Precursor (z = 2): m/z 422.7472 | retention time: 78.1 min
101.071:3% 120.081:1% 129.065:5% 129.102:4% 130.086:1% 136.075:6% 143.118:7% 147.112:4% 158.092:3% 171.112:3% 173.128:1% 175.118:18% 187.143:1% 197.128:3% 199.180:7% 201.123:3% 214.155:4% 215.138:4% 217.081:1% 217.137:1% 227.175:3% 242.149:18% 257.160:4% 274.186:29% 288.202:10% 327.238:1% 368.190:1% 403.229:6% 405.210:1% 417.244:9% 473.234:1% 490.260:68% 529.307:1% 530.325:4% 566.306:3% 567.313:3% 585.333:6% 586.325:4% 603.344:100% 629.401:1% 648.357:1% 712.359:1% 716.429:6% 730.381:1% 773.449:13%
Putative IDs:
1. AGILSEVR | 0.99
PTMs: none
Elemental formula: C36H65N11O12
Backbone bonds with an ion: 7 of 7
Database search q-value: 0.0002
Protein match: Small ribosomal subunit protein bS21 (rpsU, P66532)
Location: 26-33
Observed mass: 843.480 Da
Stretches of unproven order: none
Fragment ions: a2+ 101.071, b2+ 129.065, internal GI-CO 143.118, y1-NH3+ 158.092, internal GI 171.112, internal LS-CO 173.128, y1+ 175.118, internal IL-CO 199.180, internal LS 201.123, a3+ 214.155, internal SE 217.081, internal IL 227.175, b3+ 242.149, y2-NH3+ 257.160, y2+ 274.186, y3+ 403.229, y4-NH3+ 473.234, y4+ 490.260, y5-H2O+ 585.333, y5+ 603.344, y6+ 716.429, y7+ 773.449

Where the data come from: Source species: Vibrio cholerae O1 biovar El Tor str. N16961. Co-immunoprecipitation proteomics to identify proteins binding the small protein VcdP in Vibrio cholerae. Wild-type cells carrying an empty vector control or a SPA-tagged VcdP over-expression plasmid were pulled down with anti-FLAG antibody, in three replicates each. Sample details: material: cell lysate immunoprecipitate; genotype: wild type with SPA-tagged vcdP over-expression plasmid; treatment: anti-FLAG pull-down; medium: LB; time: mid-log phase. Peptides were generated by digestion with trypsin. MS2 spectra: HCD, acquired on Q Exactive Plus.